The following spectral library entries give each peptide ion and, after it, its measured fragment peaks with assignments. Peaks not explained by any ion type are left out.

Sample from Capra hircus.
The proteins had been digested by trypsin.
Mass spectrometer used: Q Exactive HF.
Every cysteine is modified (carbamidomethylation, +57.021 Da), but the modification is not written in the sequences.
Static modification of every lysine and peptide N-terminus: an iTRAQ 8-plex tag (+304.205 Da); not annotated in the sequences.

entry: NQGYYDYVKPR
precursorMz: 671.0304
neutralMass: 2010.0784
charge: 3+
peakList:
  - [136.076, 100, "imm Y"]
  - [272.172, 34, "y2"]
  - [419.253, 34, "b1"]
  - [101.071, 31, "imm Q"]
  - [604.334, 29, "b3"]
  - [175.119, 27, "y1"]
  - [483.803, 27, "y5^2"]
  - [966.599, 27, "y5"]
  - [255.145, 26, "y2-17"]
  - [1045.480, 24, "b6"]
  - [767.406, 18, "b4"]
  - [305.209, 16, "whole tag"]
  - [1081.630, 15, "y6"]
  - [1244.683, 13, "y7"]
  - [704.467, 13, "y3"]
  - [803.536, 12, "y4"]
  - [112.087, 10, "imm R-17"]
  - [1464.768, 10, "y9"]
  - [547.314, 9, "b2"]
  - [541.317, 9, "y6^2"]
  - [158.093, 8, "y1-17"]
P(correct): 99%

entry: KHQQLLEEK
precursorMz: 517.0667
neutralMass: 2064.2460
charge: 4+
peakList:
  - [110.071, 100, "imm H"]
  - [369.258, 27, "b1^2"]
  - [437.787, 27, "b2^2"]
  - [334.880, 25, "b3^3"]
  - [377.567, 22, "b4^3"]
  - [101.071, 17, "imm Q"]
  - [451.315, 17, "y1"]
  - [501.818, 15, "b3^2"]
  - [565.845, 13, "b4^2"]
  - [580.357, 6, "y2"]
  - [102.055, 6, "imm E"]
  - [292.193, 5, "b2^3"]
  - [709.403, 4, "y3"]
P(correct): 99%

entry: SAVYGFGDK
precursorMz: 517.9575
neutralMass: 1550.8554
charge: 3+
peakList:
  - [136.076, 100, "imm Y"]
  - [463.278, 56, "b2"]
  - [562.346, 51, "b3"]
  - [623.362, 26, "y3"]
  - [451.314, 24, "y1"]
  - [177.102, 21, "GF-28 internal"]
  - [392.240, 20, "b1"]
  - [534.351, 17, "a3"]
  - [445.268, 16, "b2-18"]
  - [782.430, 14, "b5"]
  - [435.282, 12, "a2"]
  - [566.340, 8, "y2"]
  - [305.209, 8, "whole tag"]
  - [725.407, 7, "b4"]
  - [205.097, 6, "GF internal"]
  - [827.447, 5, "y5"]
  - [221.092, 4, "YG internal"]
  - [770.430, 3, "y4"]
  - [549.320, 3, "y2-17"]
  - [544.340, 2, "b3-18"]
  - [193.097, 2, "YG-28 internal"]
P(correct): 99%